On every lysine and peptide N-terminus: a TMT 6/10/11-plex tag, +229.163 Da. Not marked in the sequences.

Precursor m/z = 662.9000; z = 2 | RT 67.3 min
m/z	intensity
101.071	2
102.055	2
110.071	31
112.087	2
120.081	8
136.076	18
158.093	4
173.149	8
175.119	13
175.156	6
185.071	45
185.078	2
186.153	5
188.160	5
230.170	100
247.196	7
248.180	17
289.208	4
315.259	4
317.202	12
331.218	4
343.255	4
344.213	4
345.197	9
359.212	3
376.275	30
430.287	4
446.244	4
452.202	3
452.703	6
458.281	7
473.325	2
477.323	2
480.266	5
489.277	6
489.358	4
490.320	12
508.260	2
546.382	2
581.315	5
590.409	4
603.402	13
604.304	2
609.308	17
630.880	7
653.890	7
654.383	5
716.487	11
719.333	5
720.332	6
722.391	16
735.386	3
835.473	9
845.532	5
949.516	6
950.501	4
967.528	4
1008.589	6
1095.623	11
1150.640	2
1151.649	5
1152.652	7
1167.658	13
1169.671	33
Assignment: SYELLNK (confident, 98%)
Elemental formula: C55[13C]8H103N11[15N]2O17; Calculated mass: 1323.7804 Da; Bonds covered: 6 of 6; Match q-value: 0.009; From protein: Inner membrane complex protein 1c, putative (PF3D7_1003600, Q8IK01); Residues: 208-214; Organism: Plasmodium falciparum; Order taken from the database: none
Fragment assignments: y1 = 376.275, y2 = 490.320, y3 = 603.402, y4 = 716.487, y5 = 845.532, y6 = 1008.589, b1 = 317.202, b2 = 480.266, b3 = 609.308, b4 = 722.391, b5 = 835.473, b6 = 949.516, a1 = 289.208, a3 = 581.315, precursor-H2O++ = 653.890, precursor-NH3++ = 654.383, imm(E) = 102.055, imm(Y) = 136.076, tag ion = 230.170

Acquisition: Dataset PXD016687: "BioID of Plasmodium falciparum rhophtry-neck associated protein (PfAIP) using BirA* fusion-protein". Sample origin: Plasmodium falciparum. For digestion, trypsin was used.